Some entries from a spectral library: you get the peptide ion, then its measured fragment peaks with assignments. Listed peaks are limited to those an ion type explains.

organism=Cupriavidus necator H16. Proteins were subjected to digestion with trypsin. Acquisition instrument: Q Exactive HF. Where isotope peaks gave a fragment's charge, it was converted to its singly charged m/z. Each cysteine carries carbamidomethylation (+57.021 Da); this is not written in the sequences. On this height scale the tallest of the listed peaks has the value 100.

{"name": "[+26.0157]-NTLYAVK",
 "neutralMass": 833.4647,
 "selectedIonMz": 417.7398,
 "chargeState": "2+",
 "peak_list": [[113.071, 41, "a1"], [129.102, 85, "y1-H2O"], [130.086, 76, "y1-NH3"], [136.076, 34, "Imm-Y"], [141.066, 10, "b1"], [147.113, 100, "y1"], [214.120, 21, "a2"], [224.103, 20, "b2-H2O"], [235.107, 27, "int. YA"], [242.111, 10, "b2"], [246.182, 32, "y2"], [249.160, 8, "int. LY-CO"], [277.155, 13, "int. LY"], [317.217, 21, "y3"], [337.186, 9, "b3-H2O"], [338.171, 16, "b3-NH3"], [348.190, 12, "int. LYA"], [355.200, 7, "b3"], [480.282, 44, "y4"], [501.240, 10, "b4-NH3"], [593.370, 8, "y5"]]}
Conf.: high, 85%

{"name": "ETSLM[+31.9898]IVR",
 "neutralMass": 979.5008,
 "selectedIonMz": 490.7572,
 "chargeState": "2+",
 "peak_list": [[102.056, 19, "a1"], [112.087, 15, "Imm-R-NH3"], [158.093, 14, "y1-NH3"], [173.128, 43, "int. SL-CO"], [175.119, 100, "y1"], [201.124, 12, "int. SL"], [203.103, 23, "a2"], [213.087, 12, "b2-H2O"], [249.127, 11, "int. LM[+31.9898]-CO"], [257.161, 11, "y2-NH3"], [274.187, 24, "y2"], [277.120, 11, "int. LM[+31.9898]"], [387.275, 32, "y3"], [550.303, 73, "y4"], [663.388, 23, "y5"], [750.416, 61, "y6"]]}
Conf.: high, 90%